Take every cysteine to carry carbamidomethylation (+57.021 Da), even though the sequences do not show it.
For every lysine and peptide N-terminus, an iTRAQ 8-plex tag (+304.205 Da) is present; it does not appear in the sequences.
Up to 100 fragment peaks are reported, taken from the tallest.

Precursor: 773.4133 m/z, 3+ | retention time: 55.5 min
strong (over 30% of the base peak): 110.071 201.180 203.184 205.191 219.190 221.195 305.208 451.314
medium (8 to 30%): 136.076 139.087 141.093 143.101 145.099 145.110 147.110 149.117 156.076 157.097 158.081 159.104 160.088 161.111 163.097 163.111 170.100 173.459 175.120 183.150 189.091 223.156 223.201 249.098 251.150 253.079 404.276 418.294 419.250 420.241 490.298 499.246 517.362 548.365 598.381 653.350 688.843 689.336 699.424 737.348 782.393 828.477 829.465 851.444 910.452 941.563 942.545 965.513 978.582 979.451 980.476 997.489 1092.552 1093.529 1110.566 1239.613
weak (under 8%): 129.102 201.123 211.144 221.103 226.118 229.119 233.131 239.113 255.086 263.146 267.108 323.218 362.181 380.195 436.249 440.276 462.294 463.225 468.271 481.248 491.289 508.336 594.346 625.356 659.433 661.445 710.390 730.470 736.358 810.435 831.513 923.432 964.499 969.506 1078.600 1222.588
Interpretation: NAYEESLEHLETFK, probability 0.90
PTMs: only the fixed ones
Theoretical neutral mass: 2317.2052 Da
Mass error: +5.6 ppm
Intensity explained: 32%
Backbone bonds with an ion: 10 of 13
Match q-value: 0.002
Peaks accounted for: imm. H 110.07, y1 451.31, whole tag 305.21, b1 419.25, imm. Y 136.08, b3 653.35, b2 490.30, y4 828.48, b4 782.39, y5 941.56, y2 598.38, b10-NH3++ 737.35, y3 699.42, b9++ 689.34, b6-H2O 980.48, b7-H2O 1093.53, y6 1078.60, a3 625.36, a2 462.29, b8-H2O 1222.59

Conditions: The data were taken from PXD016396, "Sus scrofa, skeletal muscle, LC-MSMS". Sampled organism(s): Sus scrofa domesticus. Weaned piglets were fed a control diet (1.31% lysine), a lysine-deficient diet (0.83%), or a lysine-deficient diet followed by rescue with the control level, to test whether satellite cells and the mTORC1 pathway mediate lysine-driven muscle growth. Longissimus dorsi muscle from day 28 was analysed by 8-plex iTRAQ proteomics, with the three diet groups multiplexed in each run. Recorded for this sample: run type: fraction series; strain: Duroc x Landrace x Large White crossbred; material: longissimus dorsi skeletal muscle; multiplexed diets: control (1.31% lysine), lysine deficiency (0.83% lysine), lysine rescue, pooled reference; fraction: 12. The digesting enzyme was trypsin. Fragmentation: HCD; instrument: Orbitrap Fusion.